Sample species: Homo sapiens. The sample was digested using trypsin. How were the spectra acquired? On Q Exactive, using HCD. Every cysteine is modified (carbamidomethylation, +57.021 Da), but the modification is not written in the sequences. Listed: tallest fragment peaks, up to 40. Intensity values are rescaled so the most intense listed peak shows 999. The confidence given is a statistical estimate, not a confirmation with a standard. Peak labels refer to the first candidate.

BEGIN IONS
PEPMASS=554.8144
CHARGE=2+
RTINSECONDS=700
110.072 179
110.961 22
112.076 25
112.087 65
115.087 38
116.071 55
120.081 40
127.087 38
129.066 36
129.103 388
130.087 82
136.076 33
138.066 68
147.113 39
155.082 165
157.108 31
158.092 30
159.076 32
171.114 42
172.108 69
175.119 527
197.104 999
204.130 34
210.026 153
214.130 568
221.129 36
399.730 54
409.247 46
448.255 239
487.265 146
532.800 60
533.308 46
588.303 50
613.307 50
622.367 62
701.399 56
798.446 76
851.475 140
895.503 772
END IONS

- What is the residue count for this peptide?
  A total of 10 residues.

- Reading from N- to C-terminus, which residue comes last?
  It is arginine (R).

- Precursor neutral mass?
  A neutral mass of 1107.614 Da follows from (m/z − 1.00728) × 2.

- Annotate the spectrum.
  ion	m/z
b2-NH3+	197.104
y8+	895.503
b2+	214.130
y1+	175.119
y8++	448.255
y4+	487.265
y7+	798.446
imm R-NH3	112.087
b6+	622.367
y6+	701.399
y7++	399.730
y5+	588.303
internal PPLT	409.247
y1-H2O+	157.108
y1-NH3+	158.092

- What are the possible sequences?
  {"GRPPLTPSQR": "very high"}

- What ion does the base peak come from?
  You are looking at b2-NH3+ at m/z 197.104, which corresponds to the first 2 residues (GR), charge 1+ after loss of ammonia.

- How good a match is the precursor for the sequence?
  Error in ppm: -0.6 (calculated m/z 554.8147).